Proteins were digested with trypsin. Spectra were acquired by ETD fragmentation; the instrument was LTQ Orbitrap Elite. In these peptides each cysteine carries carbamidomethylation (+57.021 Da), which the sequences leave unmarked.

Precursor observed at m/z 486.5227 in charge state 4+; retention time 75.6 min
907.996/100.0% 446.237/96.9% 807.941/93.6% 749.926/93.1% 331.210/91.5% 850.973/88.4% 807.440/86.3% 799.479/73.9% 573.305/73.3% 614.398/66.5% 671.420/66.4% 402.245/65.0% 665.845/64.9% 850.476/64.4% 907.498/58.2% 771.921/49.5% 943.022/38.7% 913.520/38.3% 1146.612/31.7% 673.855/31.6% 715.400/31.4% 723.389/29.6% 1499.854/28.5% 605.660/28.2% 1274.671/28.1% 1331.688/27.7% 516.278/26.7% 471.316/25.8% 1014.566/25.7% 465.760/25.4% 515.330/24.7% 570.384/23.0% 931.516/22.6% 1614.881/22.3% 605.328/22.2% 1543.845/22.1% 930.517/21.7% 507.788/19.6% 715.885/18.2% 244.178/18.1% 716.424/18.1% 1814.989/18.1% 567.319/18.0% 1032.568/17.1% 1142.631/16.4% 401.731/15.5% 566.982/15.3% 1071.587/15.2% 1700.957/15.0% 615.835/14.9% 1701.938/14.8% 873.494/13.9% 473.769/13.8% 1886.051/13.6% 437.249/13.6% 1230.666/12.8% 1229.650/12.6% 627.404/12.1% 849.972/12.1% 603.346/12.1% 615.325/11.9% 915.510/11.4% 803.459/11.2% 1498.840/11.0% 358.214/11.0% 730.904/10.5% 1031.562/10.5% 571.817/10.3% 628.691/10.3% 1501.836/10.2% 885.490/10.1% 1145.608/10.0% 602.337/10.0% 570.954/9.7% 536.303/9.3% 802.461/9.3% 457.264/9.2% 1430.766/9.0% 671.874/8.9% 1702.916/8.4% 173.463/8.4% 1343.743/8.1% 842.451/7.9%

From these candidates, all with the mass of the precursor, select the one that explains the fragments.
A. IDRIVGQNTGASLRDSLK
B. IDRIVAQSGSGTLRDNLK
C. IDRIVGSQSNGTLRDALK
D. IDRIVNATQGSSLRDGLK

IDRIVGQNTGASLRDSLK, choice A. c and z ions matched to peaks: 37 for A, 11 for B, 11 for C and 13 for D.

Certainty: very high, 99%
Marked peaks:
244.178 z2
331.210 z3
358.214 z6++
401.731 z7++
402.245 c3
437.249 z8++
446.237 z4
457.264 c8++
465.760 z9++
507.788 c9++
515.330 c4
536.303 c10++
566.982 z16+++
567.319 z16+++ isotope
571.817 c11++
573.305 z11++
602.337 z5
603.346 z5+H
614.398 c5
665.845 z13++
671.420 c6
671.874 c13++
749.926 c14++
771.921 z15++
799.479 c7
802.461 z7
803.459 z7+H
807.440 c15++
807.941 c15++ isotope
849.972 z16++
873.494 z8
907.498 c17++
907.996 c17++ isotope
913.520 c8
930.517 z9
931.516 z9+H
1014.566 c9
1031.562 z10
1032.568 z10+H
1071.587 c10
1142.631 c11
1145.608 z11
1146.612 z11+H
1229.650 c12
1274.671 z12+H
1331.688 z13+H
1430.766 z14+H
1498.840 c14
1543.845 z15+H